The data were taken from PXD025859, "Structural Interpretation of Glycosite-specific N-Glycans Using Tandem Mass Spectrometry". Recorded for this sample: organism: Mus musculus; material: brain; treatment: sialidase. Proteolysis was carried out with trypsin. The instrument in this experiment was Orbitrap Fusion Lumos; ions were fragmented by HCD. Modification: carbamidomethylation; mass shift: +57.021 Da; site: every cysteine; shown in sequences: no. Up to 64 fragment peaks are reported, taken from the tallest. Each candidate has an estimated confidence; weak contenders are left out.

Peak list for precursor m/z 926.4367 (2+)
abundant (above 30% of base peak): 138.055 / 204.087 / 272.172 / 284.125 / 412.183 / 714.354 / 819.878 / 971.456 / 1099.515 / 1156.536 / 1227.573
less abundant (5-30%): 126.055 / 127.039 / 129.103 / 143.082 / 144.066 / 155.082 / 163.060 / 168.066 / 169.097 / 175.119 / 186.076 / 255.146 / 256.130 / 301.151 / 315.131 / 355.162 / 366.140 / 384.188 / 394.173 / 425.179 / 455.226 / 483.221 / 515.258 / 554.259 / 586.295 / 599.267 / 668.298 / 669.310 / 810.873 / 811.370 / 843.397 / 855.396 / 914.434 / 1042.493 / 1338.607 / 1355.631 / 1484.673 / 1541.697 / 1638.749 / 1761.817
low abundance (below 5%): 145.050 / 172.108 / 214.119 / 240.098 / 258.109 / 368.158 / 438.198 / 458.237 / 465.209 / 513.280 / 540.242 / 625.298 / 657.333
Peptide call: AAAPGEQAGGAGAEGAAGGEPR
Certainty: 0.99
Elemental formula: C74H118N26O30 | Explained intensity: 70% | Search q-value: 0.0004 | Order taken from the database: G19-E20
Identified fragments:
y1	175.119
y2	272.172
y4	458.237
y5	515.258
y6	586.295
y7	657.333
y8	714.354
y9	843.397
y10	914.434
y11	971.456
y12	1042.493
y13	1099.515
y14	1156.536
y15	1227.573
y16	1355.631
y17	1484.673
y18	1541.697
y19	1638.749
y19 2+	819.878
y20 2+	855.396
b2	143.082
b3	214.119
b7	625.298
y2-NH3	255.146
y3-NH3	384.188
y16-NH3	1338.607
y16-H2O 2+	669.310
y19-H2O 2+	810.873
y19-NH3 2+	811.370
int(PG)	155.082
int(AP)	169.097
int(EQ-H2O)	240.098
int(EQ)	258.109
int(PGE)	284.125
int(GEQ)	315.131
int(APGE)	355.162
int(PGEQ)	412.183
int(PGEQA)	483.221
int(PGEQAG)	540.242